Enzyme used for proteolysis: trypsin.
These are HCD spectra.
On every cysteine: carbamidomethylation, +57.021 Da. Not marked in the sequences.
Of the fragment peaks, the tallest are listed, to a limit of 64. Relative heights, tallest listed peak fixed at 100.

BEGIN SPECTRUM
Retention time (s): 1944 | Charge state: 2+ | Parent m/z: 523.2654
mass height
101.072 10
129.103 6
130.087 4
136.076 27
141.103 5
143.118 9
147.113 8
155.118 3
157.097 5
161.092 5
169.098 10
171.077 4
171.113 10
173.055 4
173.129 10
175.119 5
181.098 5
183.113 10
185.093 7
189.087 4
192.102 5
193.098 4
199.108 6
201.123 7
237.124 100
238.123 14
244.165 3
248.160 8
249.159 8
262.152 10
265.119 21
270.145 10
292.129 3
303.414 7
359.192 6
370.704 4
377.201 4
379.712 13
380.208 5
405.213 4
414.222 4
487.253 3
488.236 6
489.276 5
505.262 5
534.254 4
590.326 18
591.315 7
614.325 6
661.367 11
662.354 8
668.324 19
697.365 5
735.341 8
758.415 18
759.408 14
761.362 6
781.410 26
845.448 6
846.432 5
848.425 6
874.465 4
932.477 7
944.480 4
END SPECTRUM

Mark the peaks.
147.11 (y1), 248.16 (y2), 377.20 (y3), 505.26 (y4), 668.32 (y5), 781.41 (y6), 944.48 (y7), 265.12 (b2), 129.10 (y1-H2O), 130.09 (y1-NH3), 359.19 (y3-H2O), 487.25 (y4-H2O), 488.24 (y4-NH3), 237.12 (a2), 292.13 (int YQ), 405.21 (int LYQ), 534.25 (int LYQE), 101.07 (Imm-Q), 136.08 (Imm-Y)

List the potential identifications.
TYLYQETK
Confidence: near certain
Further peaks fit a co-eluting peptide: LSSPATLNSR (2+, m/z 523.29): 175.12 (y1), 201.12 (b2), 262.15 (y2), 489.28 (y4), 590.33 (y5), 661.37 (y6), 758.42 (y7), 845.45 (y8), 932.48 (y9)